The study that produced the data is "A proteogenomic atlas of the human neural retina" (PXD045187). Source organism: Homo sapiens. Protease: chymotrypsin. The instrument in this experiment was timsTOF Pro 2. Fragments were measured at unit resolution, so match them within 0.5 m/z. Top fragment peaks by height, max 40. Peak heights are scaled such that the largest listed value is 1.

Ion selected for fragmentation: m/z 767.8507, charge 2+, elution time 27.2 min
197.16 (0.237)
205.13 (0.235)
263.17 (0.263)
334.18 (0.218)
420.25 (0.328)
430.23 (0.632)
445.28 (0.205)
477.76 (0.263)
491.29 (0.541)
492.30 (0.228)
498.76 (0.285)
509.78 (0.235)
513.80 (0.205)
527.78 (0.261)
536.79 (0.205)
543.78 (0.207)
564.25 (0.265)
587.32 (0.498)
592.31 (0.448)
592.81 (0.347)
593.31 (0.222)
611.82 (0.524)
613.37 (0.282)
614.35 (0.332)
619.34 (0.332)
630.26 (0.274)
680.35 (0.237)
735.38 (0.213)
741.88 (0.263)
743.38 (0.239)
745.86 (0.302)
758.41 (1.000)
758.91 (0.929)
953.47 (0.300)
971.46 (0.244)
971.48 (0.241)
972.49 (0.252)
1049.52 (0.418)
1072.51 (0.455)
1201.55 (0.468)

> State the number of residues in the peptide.
Peptide length = 12 residues.

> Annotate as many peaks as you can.
y1 +W 205.13; y2 +E 334.18; y4 +TE 564.25; b5 614.35; b6 +E 743.38; b8 +DL 971.46; b9 +T 1072.51; b9^2 536.79; b10 +E 1201.55; y3-18 445.28; b8-18 953.47; prec-18^2 758.41

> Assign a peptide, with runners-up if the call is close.
EIRNTEDLTEEW [0.99]

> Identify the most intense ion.
m/z 758.41, ion prec-18^2, the whole peptide after loss of water.